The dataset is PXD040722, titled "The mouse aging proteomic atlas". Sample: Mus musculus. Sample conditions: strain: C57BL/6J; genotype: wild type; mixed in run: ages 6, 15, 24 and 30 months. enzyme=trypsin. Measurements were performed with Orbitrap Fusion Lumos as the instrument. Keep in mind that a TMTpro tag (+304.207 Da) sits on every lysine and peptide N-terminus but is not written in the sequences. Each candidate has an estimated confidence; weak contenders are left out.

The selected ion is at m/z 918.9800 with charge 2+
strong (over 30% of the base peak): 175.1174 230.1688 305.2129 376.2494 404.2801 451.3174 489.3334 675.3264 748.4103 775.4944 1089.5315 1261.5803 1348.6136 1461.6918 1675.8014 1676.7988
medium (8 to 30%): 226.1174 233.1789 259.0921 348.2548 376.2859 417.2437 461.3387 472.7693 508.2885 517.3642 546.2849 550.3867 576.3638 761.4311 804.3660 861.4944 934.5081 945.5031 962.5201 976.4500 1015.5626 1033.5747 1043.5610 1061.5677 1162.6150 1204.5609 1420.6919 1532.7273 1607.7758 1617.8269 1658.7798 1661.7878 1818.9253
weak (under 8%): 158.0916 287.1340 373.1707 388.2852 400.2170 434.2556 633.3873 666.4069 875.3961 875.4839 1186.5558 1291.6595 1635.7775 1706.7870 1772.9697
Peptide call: AISGDLTAEEELER
Chance of being right: 99%
Mods: only the fixed ones; Chemical formula: C71[13C]7H130N18[15N]2O30; Monoisotopic mass: 1835.9437 Da; Mass error: +0.9 ppm; Backbone bonds with an ion: 12 of 13; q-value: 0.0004; Protein's organism: Mus musculus
Fragment matches:
158.0916,y_1-NH3
175.1174,y_1
259.0921,int EE
287.1340,y_2-NH3
305.2129,intact tag
348.2548,a_1
373.1707,int ISGD
376.2494,b_1
400.2170,y_3-NH3
417.2437,y_3
461.3387,a_2
489.3334,b_2
546.2849,y_4
576.3638,b_3
633.3873,b_4
675.3264,y_5
748.4103,b_5
804.3660,y_6
861.4944,b_6
875.3961,y_7
976.4500,y_8
1015.5626,b_8-H2O
1033.5747,b_8
1089.5315,y_9
1162.6150,b_9
1186.5558,y_10-H2O
1204.5609,y_10
1261.5803,y_11
1291.6595,b_10
1348.6136,y_12
1420.6919,b_11
1461.6918,y_13